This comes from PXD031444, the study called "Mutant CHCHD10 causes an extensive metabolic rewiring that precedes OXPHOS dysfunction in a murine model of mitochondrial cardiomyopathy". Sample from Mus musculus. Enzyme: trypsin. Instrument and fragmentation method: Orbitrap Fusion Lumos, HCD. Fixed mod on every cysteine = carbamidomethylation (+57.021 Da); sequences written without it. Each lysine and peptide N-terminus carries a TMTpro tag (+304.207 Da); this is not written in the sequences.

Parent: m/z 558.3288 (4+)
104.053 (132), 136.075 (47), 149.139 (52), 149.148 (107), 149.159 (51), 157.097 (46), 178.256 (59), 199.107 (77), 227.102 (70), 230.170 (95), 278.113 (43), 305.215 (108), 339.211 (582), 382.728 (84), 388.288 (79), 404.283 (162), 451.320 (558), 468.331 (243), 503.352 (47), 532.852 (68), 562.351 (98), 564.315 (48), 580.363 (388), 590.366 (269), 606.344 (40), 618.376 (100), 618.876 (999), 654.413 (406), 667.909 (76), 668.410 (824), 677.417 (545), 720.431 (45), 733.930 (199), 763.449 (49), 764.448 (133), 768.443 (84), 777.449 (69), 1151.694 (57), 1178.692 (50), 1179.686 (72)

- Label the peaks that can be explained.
  451.32: y1 +K
580.36: y2 +E
677.42: y3 +P
339.21: y3^2
764.45: y4 +S
382.73: y4^2
404.28: b1 +V
503.35: b2 +V
468.33: b3^2 +K
532.85: b4^2 +E
590.37: b5^2 +D
618.88: b6^2 +G
668.41: b7^2 +V
733.93: b8^2 +M
777.45: b9^2 +S
562.35: y2-H2O
768.44: b9-H2O^2
157.10: internal-GV
199.11: internal-PE-CO
227.10: internal-PE
104.05: imm M
305.22: whole tag

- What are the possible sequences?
  VVKEDGVMSPEK (confidence 0.99)

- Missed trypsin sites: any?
  Count: 1. Location: after K3.

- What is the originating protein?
  Reticulon-4 (Rtn4, Q99P72), residues 336 to 347.

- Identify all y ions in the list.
  y1, y2, y3 and y4.